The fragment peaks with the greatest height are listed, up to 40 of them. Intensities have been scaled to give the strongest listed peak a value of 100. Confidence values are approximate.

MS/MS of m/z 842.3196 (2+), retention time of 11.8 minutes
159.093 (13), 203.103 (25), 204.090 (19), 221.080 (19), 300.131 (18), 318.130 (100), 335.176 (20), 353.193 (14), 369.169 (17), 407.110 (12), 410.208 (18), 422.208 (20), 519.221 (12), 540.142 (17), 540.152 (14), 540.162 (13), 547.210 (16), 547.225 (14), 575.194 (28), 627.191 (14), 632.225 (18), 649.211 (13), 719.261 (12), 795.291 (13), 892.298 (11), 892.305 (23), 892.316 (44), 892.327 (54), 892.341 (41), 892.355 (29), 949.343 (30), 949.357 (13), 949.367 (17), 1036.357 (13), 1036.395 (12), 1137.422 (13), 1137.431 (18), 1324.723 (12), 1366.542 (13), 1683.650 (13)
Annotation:
y9+ 1036.357
b2+ +TT 203.103
b3+ +D 318.130
b8+ 892.341
b11+ +SAS 1137.431
Likeliest peptide: TTDCNIEDSASFDCY
How sure: 90%
Modified residues: none | Elemental formula: C68H98N16O30S2 | Theoretical neutral mass: 1682.6076 Da | Share of listed intensity explained: 24% | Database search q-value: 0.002 | From protein: Kelch-like protein 38 (KLHL38, Q2WGJ6) | Location: 532-546 | Precursor neutral mass: 1682.625 Da

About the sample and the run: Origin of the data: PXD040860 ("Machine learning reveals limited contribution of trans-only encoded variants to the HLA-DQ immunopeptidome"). Species of origin: Homo sapiens. Conditions of this sample: run type: fraction series; strain: IHW09090; material: HLA-homozygous B lymphoblastoid cells; medium: RPMI with 15% fetal bovine serum and sodium pyruvate; extract: HLA-DQ-bound peptides (SPVL3 antibody affinity eluate); fraction: RP-HPLC fraction 17. These peptides were analyzed without prior protease digestion. Mass spectrometer: TripleTOF 5600.